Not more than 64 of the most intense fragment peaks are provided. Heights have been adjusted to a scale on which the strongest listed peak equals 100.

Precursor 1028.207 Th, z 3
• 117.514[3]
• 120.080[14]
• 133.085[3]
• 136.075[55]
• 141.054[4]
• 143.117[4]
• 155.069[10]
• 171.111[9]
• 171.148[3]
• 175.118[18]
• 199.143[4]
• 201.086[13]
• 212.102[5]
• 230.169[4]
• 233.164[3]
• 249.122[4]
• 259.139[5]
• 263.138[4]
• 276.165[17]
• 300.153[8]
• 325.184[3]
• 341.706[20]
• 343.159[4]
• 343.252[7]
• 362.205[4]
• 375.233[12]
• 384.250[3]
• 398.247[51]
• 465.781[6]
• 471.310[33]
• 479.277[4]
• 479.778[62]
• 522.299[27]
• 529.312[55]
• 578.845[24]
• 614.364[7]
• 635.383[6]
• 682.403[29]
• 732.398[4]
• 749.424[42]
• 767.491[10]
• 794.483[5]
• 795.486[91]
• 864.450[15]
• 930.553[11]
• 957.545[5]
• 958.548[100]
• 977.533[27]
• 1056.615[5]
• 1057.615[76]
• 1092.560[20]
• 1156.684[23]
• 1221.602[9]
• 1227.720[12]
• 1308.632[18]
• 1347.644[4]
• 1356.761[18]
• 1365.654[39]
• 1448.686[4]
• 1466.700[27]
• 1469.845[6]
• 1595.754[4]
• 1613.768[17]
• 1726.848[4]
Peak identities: imm. F (120.080), imm. Y (136.075), int. VA-CO (143.117), int. VA (171.111), int. VV-CO (171.148), y1+ (175.118), int. VV (199.143), int. AE (201.086), int. PN (212.102), whole tag (230.169), int. FT (249.122), y2-NH3+ (259.139), int. YV (263.138), y2+ (276.165), int. VAE (300.153), int. PNL (325.184), int. LDN (343.159), b1+ (343.252), int. YVV (362.205), y3+ (375.233), b2+ (471.310), y4+ (522.299), y5+ (635.383), b4+ (682.403), y6-NH3+ (732.398), y6+ (749.424), a5+ (767.491), b5+ (795.486), y7+ (864.450), a6+ (930.553), b6+ (958.548), y8+ (977.533), b7+ (1057.615), y9+ (1092.560), b8+ (1156.684), y10+ (1221.602), b9+ (1227.720), y11+ (1308.632), y12-H2O+ (1347.644), b10+ (1356.761), y12+ (1365.654), y13-H2O+ (1448.686), y13+ (1466.700), b11+ (1469.845), y14-H2O+ (1595.754), y14+ (1613.768), y15+ (1726.848)
Proposed peptide: [TMT6plex]-LQPNLYVVAELFTGSEDLDNIFVTR (confident, 99%)
Mods: a TMT 6/10/11-plex tag on the N-terminus; Formula: C138[13C]4H221N32[15N]O43; Theoretical neutral mass: 3081.6226 Da; Intensity explained: 76%; Bonds covered: 23 of 24; Observed mass: 3081.599 Da

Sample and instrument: The protease used was trypsin. Frag. method: HCD.